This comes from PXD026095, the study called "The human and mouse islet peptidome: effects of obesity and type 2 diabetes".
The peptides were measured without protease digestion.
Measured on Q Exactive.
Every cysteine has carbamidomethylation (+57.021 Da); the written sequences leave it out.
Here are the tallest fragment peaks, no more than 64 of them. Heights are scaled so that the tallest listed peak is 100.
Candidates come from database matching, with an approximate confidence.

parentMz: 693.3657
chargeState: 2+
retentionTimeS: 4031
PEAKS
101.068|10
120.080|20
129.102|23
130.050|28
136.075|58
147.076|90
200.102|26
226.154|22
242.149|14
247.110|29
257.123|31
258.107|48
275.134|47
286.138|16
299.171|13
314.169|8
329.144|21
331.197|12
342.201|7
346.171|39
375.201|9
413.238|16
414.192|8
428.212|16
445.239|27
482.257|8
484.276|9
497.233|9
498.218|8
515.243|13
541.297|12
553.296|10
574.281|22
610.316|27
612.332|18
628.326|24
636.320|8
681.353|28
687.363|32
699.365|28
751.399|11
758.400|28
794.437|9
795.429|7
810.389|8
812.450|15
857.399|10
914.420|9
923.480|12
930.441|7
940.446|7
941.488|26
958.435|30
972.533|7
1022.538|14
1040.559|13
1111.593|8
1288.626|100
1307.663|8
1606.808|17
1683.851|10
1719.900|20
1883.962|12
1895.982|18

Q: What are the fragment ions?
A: 147.076 = y1 +Q, 275.134 = y2 +Q, 346.171 = y3 +A, 445.239 = y4 +V, 574.281 = y5 +E, 687.363 = y6 +L, 758.400 = y7 +A, 972.533 = y9 +TL, 286.138 = b3 +GDL, 414.192 = b4 +Q, 515.243 = b5 +T, 628.326 = b6 +L, 699.365 = b7 +A, 812.450 = b8 +L, 941.488 = b9 +E, 1040.559 = b10 +V, 1111.593 = b11 +A, 130.050 = y1-NH3, 257.123 = y2-H2O, 258.107 = y2-NH3, 329.144 = y3-NH3, 428.212 = y4-NH3, 497.233 = b5-H2O, 498.218 = b5-NH3, 610.316 = b6-H2O, 681.353 = b7-H2O, 794.437 = b8-H2O, 923.480 = b9-H2O, 1022.538 = b10-H2O, 200.102 = internal AQ, 242.149 = internal LQ, 299.171 = internal VAQ, 314.169 = internal ALE, 342.201 = internal LEV, 413.238 = internal ALEV

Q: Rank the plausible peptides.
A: GDLQTLALEVAQQ - 0.99

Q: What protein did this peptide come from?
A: Insulin-2 (Ins2, P01326, Mus musculus), residues 75 to 87.